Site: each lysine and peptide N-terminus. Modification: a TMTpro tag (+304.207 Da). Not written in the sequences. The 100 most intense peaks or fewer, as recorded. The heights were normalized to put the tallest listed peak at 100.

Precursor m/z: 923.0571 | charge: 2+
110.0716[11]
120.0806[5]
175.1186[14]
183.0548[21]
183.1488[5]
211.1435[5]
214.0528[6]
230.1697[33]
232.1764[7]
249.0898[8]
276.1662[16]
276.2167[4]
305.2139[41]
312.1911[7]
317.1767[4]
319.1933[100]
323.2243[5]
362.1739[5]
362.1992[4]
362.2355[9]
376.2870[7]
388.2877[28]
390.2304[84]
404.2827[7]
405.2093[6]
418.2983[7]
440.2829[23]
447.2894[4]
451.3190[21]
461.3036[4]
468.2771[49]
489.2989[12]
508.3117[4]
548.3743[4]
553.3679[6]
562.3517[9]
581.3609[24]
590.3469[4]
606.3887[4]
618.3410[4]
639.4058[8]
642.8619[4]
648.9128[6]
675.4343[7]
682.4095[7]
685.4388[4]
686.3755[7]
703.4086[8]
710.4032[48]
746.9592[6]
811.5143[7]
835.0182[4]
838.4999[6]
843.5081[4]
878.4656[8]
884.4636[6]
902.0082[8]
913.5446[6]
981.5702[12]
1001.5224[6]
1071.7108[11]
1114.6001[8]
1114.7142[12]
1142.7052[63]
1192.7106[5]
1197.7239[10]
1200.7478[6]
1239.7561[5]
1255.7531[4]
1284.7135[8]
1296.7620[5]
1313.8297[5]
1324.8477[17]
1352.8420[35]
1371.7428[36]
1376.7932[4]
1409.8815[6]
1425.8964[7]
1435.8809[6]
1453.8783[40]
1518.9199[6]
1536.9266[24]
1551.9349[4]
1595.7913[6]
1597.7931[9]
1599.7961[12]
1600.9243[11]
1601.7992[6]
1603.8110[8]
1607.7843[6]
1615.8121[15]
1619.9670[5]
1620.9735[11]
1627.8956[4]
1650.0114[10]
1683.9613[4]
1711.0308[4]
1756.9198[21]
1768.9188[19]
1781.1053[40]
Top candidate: YLEKPITM(+15.99)LL (confidence 99%)
Mass error: +1.0 ppm; Matched intensity: 37%; Backbone bonds with an ion: 8 of 9; From protein: Dihydrolipoyllysine-residue acetyltransferase component of pyruvate dehydrogenase complex, mitochondrial (Dlat, Q8BMF4); Position in protein: 633-642; Precursor neutral mass: 1844.100 Da
Assignments: 305.2139 = whole tag; 312.1911 = PIT internal; 362.1739 = ITM(+15.99) internal; 440.2829 = a1; 468.2771 = b1; 553.3679 = a2; 581.3609 = b2; 639.4058 = y6-CH4SO; 675.4343 = LEK internal; 682.4095 = a3; 703.4086 = y6; 710.4032 = b3; 1071.7108 = y7-CH4SO; 1114.7142 = a4; 1142.7052 = b4; 1200.7478 = y8-CH4SO; 1239.7561 = b5; 1313.8297 = y9-CH4SO; 1324.8477 = a6; 1352.8420 = b6; 1425.8964 = a7; 1435.8809 = b7-H2O; 1453.8783 = b7; 1536.9266 = b8-CH4SO; 1600.9243 = b8; 1650.0114 = b9-CH4SO

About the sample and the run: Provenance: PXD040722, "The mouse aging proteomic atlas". The sample analysed here came from Mus musculus. Sample details: strain: C57BL/6J; genotype: wild type; mixed in run: ages 6, 15, 24 and 30 months. Protein digestion was performed with trypsin. Acquisition was done on Orbitrap Fusion Lumos.